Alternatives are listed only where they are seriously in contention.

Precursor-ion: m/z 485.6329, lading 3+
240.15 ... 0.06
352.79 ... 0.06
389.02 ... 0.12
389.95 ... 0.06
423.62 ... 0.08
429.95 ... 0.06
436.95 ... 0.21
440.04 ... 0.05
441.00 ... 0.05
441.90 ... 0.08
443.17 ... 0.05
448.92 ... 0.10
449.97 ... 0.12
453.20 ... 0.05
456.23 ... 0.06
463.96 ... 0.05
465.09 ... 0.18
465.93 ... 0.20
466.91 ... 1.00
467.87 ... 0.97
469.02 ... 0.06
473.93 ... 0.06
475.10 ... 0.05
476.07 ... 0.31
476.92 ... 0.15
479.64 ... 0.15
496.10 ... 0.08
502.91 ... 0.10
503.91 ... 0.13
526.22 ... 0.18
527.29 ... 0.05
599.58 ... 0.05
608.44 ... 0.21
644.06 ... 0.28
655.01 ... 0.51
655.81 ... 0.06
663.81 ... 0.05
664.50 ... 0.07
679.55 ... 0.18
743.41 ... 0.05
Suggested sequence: PAAPKPAAPKPGPKK
Confidence in the match: secure
Chemical formula: C68H115N19O16
Bond coverage: 7 of 14
From protein: Uncharacterized protein (CHLRE_06g285401v5, A0A2K3DPX1)
Taxon: Chlamydomonas reinhardtii
Specificity: one end was not made by the enzyme
Residues whose order the peaks leave open: P4-K5, P6-A8, P9-K10, P11-K14
Fragment assignments: 526.22 y5; 496.10 y10++; 608.44 y12++; 644.06 y13++; 679.55 y14++; 240.15 b3; 352.79 b8++; 655.01 b14++; 465.09 b5 or b10++; 479.64 parent-H2O+++; 527.29 y5 isotope

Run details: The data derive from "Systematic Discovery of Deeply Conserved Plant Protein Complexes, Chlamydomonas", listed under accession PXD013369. The biological source of the sample is Chlamydomonas reinhardtii. Sample details: run type: fraction series; material: whole cells; fraction: 50. Cleaved with trypsin. Spectra were acquired by CID fragmentation. Fragments were measured at unit resolution, so match them within 0.5 m/z.